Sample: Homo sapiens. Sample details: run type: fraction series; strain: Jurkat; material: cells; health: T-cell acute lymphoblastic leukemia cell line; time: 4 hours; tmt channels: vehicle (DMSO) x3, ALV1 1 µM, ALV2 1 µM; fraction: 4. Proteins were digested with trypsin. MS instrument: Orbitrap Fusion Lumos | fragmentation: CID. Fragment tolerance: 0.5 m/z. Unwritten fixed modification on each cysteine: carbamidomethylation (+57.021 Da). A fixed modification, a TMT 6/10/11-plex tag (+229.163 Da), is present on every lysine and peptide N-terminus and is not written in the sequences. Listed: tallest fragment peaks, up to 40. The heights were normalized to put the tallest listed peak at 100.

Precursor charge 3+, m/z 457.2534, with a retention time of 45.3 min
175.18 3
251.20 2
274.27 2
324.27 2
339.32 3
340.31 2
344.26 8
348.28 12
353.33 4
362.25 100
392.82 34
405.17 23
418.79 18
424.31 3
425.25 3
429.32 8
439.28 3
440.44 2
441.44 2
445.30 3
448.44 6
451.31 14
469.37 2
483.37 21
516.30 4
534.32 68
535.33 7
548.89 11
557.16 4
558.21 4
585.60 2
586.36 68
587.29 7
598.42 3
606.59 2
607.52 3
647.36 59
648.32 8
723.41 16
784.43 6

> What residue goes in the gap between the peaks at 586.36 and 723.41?
That is a gap of 137.05, so it matches histidine (H) (residue mass 137.06).

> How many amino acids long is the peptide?
9 residues long.

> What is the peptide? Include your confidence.
NLEHLEMVR, 0.99

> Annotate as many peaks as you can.
362.25 b4^2; 534.32 y4; 586.36 b3; 647.36 y5; 392.82 y6^2; 405.17 y3; 483.37 b6^2; 418.79 b5^2; 723.41 b4; 451.31 prec-18^3; 548.89 b7^2; 344.26 b1; 648.32 y5 M+1; 429.32 a2; 535.33 y4 M+1; 587.29 b3 M+1; 784.43 y6; 516.30 y4-18; 175.18 y1; 598.42 b8^2; 439.28 b2-18; 324.27 y5^2; 274.27 y2

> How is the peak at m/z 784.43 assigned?
The peak at m/z 784.43 belongs to y6, i.e. the last 6 residues (HLEMVR), charge 1+.

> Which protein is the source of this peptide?
F-box only protein 38 (FBXO38, Q6PIJ6), residues 263 to 271.

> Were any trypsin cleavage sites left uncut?
There are none.

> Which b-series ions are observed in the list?
b1, b3, b4, b5, b6, b7 and b8.